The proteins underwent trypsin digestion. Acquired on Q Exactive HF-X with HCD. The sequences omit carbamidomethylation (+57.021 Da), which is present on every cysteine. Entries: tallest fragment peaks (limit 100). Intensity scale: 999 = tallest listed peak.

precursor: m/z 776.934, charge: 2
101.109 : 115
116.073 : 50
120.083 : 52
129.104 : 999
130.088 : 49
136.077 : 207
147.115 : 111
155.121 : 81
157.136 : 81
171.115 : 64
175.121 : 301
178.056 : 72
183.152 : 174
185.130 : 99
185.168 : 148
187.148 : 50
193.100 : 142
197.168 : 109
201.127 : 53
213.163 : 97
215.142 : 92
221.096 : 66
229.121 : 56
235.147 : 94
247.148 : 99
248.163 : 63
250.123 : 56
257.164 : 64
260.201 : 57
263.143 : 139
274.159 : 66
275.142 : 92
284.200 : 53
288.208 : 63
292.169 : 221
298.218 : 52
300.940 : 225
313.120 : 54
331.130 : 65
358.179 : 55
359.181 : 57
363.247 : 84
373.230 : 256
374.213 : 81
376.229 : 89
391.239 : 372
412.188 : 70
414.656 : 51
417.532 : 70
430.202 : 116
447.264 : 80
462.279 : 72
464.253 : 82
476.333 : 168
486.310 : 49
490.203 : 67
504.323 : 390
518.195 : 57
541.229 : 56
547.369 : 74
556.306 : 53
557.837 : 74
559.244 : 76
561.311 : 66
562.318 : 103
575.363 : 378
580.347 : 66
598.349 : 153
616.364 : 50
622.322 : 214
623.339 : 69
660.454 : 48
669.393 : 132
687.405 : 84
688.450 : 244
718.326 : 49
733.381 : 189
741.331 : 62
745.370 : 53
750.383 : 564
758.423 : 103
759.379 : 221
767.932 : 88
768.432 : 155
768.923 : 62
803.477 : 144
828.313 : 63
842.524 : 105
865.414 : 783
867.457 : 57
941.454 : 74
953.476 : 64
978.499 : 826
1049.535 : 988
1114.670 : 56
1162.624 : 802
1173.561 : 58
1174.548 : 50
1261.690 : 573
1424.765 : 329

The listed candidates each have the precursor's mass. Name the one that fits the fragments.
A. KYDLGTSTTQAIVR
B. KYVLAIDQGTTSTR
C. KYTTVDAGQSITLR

B, which is KYVLAIDQGTTSTR. Matched b and y ions by option: 5 for A, 16 for B and 5 for C.

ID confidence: 0.99
Identified fragments: 101.109 is a1+ | 136.077 is Y immonium | 157.136 is internal LA-CO | 175.121 is y1+ | 185.130 is internal LA | 185.168 is internal VL-CO | 201.127 is internal ID-CO | 213.163 is internal VL | 229.121 is internal ID | 235.147 is internal YV-CO | 263.143 is internal YV | 274.159 is b2-H2O+ | 275.142 is b2-NH3+ | 284.200 is internal VLA | 292.169 is b2+ | 298.218 is internal LAI | 363.247 is a3+ | 373.230 is b3-H2O+ | 374.213 is b3-NH3+ | 376.229 is internal YVL | 391.239 is b3+ | 447.264 is internal YVLA | 464.253 is y4+ | 476.333 is a4+ | 486.310 is b4-H2O+ | 504.323 is b4+ | 547.369 is a5+ | 575.363 is b5+ | 622.322 is y6+ | 660.454 is a6+ | 688.450 is b6+ | 750.383 is y7+ | 767.932 is parent-H2O++ | 768.432 is parent-H2O++ isotope | 803.477 is b7+ | 865.414 is y8+ | 978.499 is y9+ | 1049.535 is y10+ | 1162.624 is y11+ | 1261.690 is y12+ | 1424.765 is y13+